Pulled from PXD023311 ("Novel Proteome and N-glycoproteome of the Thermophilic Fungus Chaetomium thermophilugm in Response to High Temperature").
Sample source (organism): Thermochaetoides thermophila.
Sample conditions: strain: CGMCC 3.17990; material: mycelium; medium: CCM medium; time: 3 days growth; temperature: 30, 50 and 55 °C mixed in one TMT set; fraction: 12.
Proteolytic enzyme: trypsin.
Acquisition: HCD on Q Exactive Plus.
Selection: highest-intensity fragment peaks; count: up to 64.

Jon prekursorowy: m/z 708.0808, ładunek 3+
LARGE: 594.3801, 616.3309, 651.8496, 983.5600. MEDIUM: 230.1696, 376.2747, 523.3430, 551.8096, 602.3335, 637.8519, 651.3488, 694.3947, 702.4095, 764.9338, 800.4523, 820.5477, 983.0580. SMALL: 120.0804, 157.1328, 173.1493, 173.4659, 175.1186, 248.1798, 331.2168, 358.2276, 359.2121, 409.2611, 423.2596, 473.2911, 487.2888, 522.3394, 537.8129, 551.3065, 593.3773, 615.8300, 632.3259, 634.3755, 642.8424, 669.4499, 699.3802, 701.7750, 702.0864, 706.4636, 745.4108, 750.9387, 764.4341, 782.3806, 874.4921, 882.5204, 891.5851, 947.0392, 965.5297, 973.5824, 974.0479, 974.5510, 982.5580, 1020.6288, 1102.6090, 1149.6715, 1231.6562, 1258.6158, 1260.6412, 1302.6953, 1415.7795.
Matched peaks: 376.2747 (y1+ +K[TMT6plex]); 523.3430 (y2+ +F); 594.3801 (y3+ +A); 820.5477 (y5+ +IL); 891.5851 (y6+ +A); 1020.6288 (y7+ +E); 1149.6715 (y8+ +E); 882.5204 (y11++ +K[TMT6plex]EQ); 359.2121 (b1+ +[TMT6plex]-E); 423.2596 (b3++ +K[TMT6plex]E); 487.2888 (b4++ +Q); 1102.6090 (b5+ +E); 551.8096 (b5++); 1231.6562 (b6+ +E); 616.3309 (b6++); 1302.6953 (b7+ +A); 651.8496 (b7++); 1415.7795 (b8+ +I); 764.9338 (b9++ +L); 800.4523 (b10++ +A); 642.8424 (b7-H2O++); 699.3802 (b8-H2O++); 331.2168 (a1+); 702.4095 (precursor-NH3+++); 120.0804 (immonium F); 230.1696 (cleaved tag)
Peptide call: [TMT6plex]-EK[TMT6plex]EQEEAILAFK[TMT6plex] (confidence 99%)
Chemical formula: C88[13C]12H163N18[15N]3O28
Theoretical neutral mass: 2121.2290 Da
Precursor mass error: -4.0 ppm
Matched intensity: 65%
Cleavages seen: 10 of 11
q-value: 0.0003